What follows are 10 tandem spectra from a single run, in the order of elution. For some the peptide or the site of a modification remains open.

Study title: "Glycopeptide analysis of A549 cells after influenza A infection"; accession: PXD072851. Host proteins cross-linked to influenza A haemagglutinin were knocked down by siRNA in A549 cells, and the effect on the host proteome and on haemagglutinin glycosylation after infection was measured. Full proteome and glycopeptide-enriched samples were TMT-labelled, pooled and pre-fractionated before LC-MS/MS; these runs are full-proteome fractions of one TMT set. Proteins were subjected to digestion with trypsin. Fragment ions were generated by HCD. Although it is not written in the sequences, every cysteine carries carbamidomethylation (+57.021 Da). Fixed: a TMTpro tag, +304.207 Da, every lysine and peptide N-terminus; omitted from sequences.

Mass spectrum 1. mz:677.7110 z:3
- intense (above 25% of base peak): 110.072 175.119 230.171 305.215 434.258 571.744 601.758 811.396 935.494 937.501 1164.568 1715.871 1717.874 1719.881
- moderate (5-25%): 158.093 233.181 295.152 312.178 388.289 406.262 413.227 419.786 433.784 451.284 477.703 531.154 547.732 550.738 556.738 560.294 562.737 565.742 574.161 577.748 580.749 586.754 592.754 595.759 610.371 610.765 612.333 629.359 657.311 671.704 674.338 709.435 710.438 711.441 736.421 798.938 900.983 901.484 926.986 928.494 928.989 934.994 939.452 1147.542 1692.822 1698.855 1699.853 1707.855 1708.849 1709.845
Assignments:
110.072 Imm-H
158.093 y1-17
175.119 y1
295.152 y2-17
305.215 cleaved tag
312.178 y2
406.262 a1
413.227 y3
433.784 b2^2+
434.258 b1
560.294 y4
610.371 b5^2+
657.311 y5-17
671.704 precursor-17^3+
674.338 y5
798.938 y10^2+
811.396 y6
939.452 y7
1147.542 y9-17
1164.568 y9
Likeliest peptide: EKPQQHNFTHR with an M+1 precursor
Assignment confidence: 0.99
Competing matches: n/a
Protein's organism: Homo sapiens
Neutral mass: 2030.111 Da (M+1 peak)
Order not fixed by the main ion series: P3-Q4

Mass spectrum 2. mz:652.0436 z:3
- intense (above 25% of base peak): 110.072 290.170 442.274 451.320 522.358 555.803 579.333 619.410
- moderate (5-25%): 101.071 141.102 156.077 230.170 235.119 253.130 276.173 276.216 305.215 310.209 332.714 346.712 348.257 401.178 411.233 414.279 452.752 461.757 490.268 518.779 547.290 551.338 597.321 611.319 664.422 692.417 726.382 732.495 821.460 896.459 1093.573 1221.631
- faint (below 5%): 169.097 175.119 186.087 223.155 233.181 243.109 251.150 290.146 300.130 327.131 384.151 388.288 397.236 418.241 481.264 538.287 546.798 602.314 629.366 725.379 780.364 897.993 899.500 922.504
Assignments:
101.071 Imm-Q
110.072 Imm-H
141.102 int(PA-28)
169.097 int(PA)
186.087 int(GQ)
223.155 int(HI-28)
243.109 int(GGQ)
251.150 int(HI)
290.170 b2^2+
300.130 int(GGGQ)
305.215 cleaved tag
310.209 y3^2+
346.712 b3^2+
411.233 b4^2+
414.279 a1
442.274 b1
451.320 y1
452.752 b5-18^2+
461.757 b5^2+
481.264 b6-18^2+
490.268 b6^2+
518.779 b7^2+
522.358 y2
538.287 b8-18^2+
547.290 b8^2+
551.338 a2
579.333 b2
602.314 b9-18^2+
611.319 b9^2+
619.410 y3
664.422 a3
692.417 b3
732.495 y4
821.460 b4
922.504 b5
1093.573 b8
1221.631 b9
Likeliest peptide: HHIETGGGQLPAK with an M+1 precursor
Assignment confidence: 0.99
Competing matches: n/a
Protein's organism: Homo sapiens
Neutral mass: 1953.109 Da (M+1 peak)
Order not fixed by the main ion series: none

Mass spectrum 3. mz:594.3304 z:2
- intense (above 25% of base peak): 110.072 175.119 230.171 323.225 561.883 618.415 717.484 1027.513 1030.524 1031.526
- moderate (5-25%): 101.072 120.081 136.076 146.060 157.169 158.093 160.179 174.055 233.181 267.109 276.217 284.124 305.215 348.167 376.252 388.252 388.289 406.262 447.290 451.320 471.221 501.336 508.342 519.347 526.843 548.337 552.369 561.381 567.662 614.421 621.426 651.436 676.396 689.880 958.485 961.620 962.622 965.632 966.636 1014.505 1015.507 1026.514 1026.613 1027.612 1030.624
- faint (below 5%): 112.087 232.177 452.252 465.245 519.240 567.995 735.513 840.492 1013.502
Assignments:
101.072 Imm-Q
112.087 Imm-R-17
120.081 Imm-F
158.093 y1-17
175.119 y1
305.215 cleaved tag
348.167 y2-17
376.252 b1
447.290 b2
548.337 b3
676.396 b4
Likeliest peptide: AATQFW(kyn)R
Assignment confidence: 0.40
Competing matches: something else 0.60
Neutral mass: 1186.646 Da

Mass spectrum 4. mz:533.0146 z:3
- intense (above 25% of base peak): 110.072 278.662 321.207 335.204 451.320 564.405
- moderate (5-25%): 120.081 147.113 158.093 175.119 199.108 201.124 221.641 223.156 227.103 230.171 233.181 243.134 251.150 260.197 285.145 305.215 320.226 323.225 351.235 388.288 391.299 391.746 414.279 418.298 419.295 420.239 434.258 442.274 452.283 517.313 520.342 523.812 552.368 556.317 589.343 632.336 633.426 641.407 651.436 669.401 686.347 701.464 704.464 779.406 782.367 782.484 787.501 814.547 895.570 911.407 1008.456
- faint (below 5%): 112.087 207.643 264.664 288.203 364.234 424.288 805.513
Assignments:
110.072 Imm-H
221.641 b1^2+
223.156 int(LH-28)
251.150 int(LH)
278.662 b2^2+
305.215 cleaved tag
335.204 b3^2+
351.235 y3^2+
364.234 int(LLH)
391.746 b4^2+
414.279 a1
442.274 b1
451.320 y1
556.317 b2
564.405 y2
641.407 a3
669.401 b3
701.464 y3
782.484 b4
814.547 y4
895.570 b5
Likeliest peptide: HNLLLHLK with an M+1 precursor
Assignment confidence: 0.99
Competing matches: n/a
Protein's organism: Homo sapiens
Neutral mass: 1596.022 Da (M+1 peak)
Order not fixed by the main ion series: none

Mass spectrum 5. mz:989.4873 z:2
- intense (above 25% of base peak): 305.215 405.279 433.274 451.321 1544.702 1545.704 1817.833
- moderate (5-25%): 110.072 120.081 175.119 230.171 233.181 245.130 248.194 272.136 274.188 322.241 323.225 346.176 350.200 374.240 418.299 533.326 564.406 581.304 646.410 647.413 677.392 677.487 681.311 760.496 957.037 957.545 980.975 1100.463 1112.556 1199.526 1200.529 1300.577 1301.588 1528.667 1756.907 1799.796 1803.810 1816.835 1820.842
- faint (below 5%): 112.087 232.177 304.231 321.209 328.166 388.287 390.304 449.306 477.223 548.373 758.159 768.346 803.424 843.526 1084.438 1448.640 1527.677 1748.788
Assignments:
112.087 Imm-R-17
120.081 Imm-F
175.119 y1
272.136 y2-17
305.215 cleaved tag
328.166 int(PFT-18)
346.176 int(PFT)
405.279 a1
433.274 b1
477.223 y4
677.392 b3
681.311 y6
768.346 y7
1100.463 y10
1199.526 y11
1200.529 y11 isotope
1300.577 y12
1301.588 y12 isotope
1527.677 y14-17
1528.667 y14-17 isotope
1544.702 y14
1545.704 y14 isotope
Likeliest peptide: QPFTVNSMSGFGMNR with an M+1 precursor
Assignment confidence: 0.99
Competing matches: n/a
Protein's organism: Homo sapiens
Neutral mass: 1976.960 Da (M+1 peak)
Order not fixed by the main ion series: P2-F3, N6-M8, G10-F11, G12-N14

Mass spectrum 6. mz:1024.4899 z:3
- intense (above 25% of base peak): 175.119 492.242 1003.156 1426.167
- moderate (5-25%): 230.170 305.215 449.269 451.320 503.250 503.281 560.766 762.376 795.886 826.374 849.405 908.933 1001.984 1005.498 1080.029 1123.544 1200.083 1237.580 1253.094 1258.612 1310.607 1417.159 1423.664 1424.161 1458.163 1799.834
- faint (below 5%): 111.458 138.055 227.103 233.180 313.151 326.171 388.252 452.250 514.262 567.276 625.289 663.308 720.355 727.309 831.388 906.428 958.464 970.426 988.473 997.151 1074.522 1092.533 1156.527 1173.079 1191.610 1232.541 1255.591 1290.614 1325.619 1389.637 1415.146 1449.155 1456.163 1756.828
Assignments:
175.119 y1
305.215 cleaved tag
326.171 int(VPE)
492.242 y4
503.250 y8^2+
514.262 int(DREL)
560.766 y9^2+
625.289 y10^2+
720.355 y6
795.886 y13^2+
831.388 y7-18
908.933 y15^2+
958.464 y16^2+
988.473 y8-17
1001.984 y17^2+
1005.498 y8
1232.541 y10-17
1799.834 y15-17
Likeliest peptide: MDCVSGLSVPEVLEEDRELDSTER with an M+2 precursor
Assignment confidence: 0.90
Competing matches: n/a
Protein's organism: Homo sapiens
Neutral mass: 3070.448 Da (M+2 peak)
Order not fixed by the main ion series: M1-L7, P10-E11, V12-E14, R17-E18, L19-D20, S21-E23

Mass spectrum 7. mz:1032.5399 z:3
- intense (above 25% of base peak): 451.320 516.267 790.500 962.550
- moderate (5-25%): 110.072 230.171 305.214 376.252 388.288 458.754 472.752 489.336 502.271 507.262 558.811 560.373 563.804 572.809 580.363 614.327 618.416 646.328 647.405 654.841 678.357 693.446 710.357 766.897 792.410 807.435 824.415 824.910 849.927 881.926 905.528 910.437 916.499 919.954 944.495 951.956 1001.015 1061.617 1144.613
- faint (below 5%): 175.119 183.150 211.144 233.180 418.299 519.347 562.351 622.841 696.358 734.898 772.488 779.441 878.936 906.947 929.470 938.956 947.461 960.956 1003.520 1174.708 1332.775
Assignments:
110.072 Imm-H
183.150 int(PL-28)
211.144 int(PL)
305.214 cleaved tag
376.252 b1
451.320 y1
472.752 b6^2+
489.336 b2
502.271 int(LM(ox)QL)
507.262 b7-18^2+
516.267 b7^2+
560.373 b3
562.351 y2-18
563.804 b8-18^2+
572.809 b8^2+
580.363 y2
646.328 b9^2+
647.405 b4
693.446 y3
710.357 b10^2+
766.897 b11^2+
772.488 y4-18
779.441 a5
790.500 y4
807.435 b5
824.415 b12^2+
824.910 b12^2+ isotope
881.926 b13^2+
905.528 y5
910.437 b14^2+
916.499 a6
944.495 b6
951.956 b15-18^2+
960.956 b15^2+
962.550 y6
1061.617 y7
1144.613 b8
1174.708 y8
1332.775 y10
Likeliest peptide: ALASCHSLM(ox)QLDDGTLVGDPLEK with an M+1 precursor
Assignment confidence: 0.99
Competing matches: n/a
Protein's organism: Homo sapiens
Neutral mass: 3094.598 Da (M+1 peak)
Order not fixed by the main ion series: none

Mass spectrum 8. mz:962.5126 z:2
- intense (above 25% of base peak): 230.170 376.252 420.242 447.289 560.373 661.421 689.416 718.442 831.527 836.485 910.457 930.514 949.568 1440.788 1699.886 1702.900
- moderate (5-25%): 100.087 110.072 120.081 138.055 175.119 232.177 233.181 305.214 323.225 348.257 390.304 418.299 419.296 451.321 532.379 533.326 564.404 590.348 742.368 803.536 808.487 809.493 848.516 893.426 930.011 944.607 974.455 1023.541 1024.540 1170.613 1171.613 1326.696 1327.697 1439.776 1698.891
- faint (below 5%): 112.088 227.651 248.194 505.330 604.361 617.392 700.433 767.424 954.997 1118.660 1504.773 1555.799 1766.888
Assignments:
112.088 Imm-R-17
120.081 Imm-F
175.119 y1
305.214 cleaved tag
420.242 b1
505.330 a2
533.326 b2
590.348 b3
661.421 a4
689.416 b4
742.368 y7-64
808.487 a5
809.493 a5 isotope
836.485 b5
910.457 y9-64
930.011 precursor-64^2+
930.514 precursor-64^2+ isotope
949.568 b6
974.455 y9
1023.541 y10-64
1024.540 y10-64 isotope
1170.613 y11-64
1171.613 y11-64 isotope
1326.696 y13-64
1327.697 y13-64 isotope
1439.776 y14-64
1440.788 y14-64 isotope
Likeliest peptide: DLGVFIPAPM(ox)AQGMR with an M+1 precursor
Assignment confidence: 0.55
Competing matches: DLGVFIPAPMAQGM(ox)R with an M+1 precursor 0.40
Protein's organism: Homo sapiens
Neutral mass: 1923.011 Da (M+1 peak)

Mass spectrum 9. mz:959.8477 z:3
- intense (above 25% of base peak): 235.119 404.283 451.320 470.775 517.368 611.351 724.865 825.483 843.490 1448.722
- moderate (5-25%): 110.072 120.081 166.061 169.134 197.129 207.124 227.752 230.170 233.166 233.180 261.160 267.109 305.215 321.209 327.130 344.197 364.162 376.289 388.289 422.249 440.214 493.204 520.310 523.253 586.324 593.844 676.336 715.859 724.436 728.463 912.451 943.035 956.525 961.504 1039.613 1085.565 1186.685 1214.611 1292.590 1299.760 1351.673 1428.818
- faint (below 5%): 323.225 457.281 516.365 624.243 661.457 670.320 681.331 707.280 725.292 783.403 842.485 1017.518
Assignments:
110.072 Imm-H
120.081 Imm-F
169.134 int(PV-28)
197.129 int(PV)
207.124 int(PH-28)
233.166 int(FL-28)
235.119 int(PH)
261.160 int(FL)
267.109 int(HE)
305.215 cleaved tag
327.130 int(PND)
344.197 int(PVF)
364.162 int(EPH)
376.289 a1
404.283 b1
440.214 int(LPND)
451.320 y1
457.281 int(PVFL)
493.204 int(EPHE)
517.368 b2
523.253 int(PNDPV)
586.324 int(PVFLE)
611.351 y2
624.243 int(PHEEM)
670.320 int(PNDPVF)
676.336 y8^2+
715.859 y9-18^2+
724.436 y3
724.865 y9^2+
725.292 int(PHEEMT)
728.463 b4
825.483 y4
843.490 b5
956.525 y5
1017.518 y14^2+
1039.613 b7
1085.565 y6
1186.685 b8
1214.611 y7
1299.760 b9
1351.673 y8
1428.818 b10
1448.722 y9
Likeliest peptide: VLPNDPVFLEPHEEMTLCK with an M+1 precursor
Assignment confidence: 0.99
Competing matches: n/a
Protein's organism: Homo sapiens
Neutral mass: 2876.521 Da (M+1 peak)
Order not fixed by the main ion series: P3-N4, P6-V7

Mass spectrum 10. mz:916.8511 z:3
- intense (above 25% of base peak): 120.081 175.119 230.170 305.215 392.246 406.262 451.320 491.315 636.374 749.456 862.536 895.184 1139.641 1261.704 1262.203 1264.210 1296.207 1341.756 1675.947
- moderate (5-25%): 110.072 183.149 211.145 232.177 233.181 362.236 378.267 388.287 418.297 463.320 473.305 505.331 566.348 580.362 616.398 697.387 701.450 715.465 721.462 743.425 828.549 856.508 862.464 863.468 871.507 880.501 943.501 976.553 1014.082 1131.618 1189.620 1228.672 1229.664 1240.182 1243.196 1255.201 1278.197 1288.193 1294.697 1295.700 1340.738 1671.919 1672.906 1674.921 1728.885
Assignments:
305.215 cleaved tag
378.267 a1
406.262 b1
451.320 y1
505.331 b2
566.348 y2
636.374 b3
697.387 y3
721.462 a4
749.456 b4
862.536 b5
943.501 y11^2+
Likeliest peptide: TVMLIPGDKMNEIMDK with an M+1 precursor
Assignment confidence: 0.99
Competing matches: n/a
Protein's organism: Homo sapiens
Neutral mass: 2747.531 Da (M+1 peak)
Order not fixed by the main ion series: P6-I13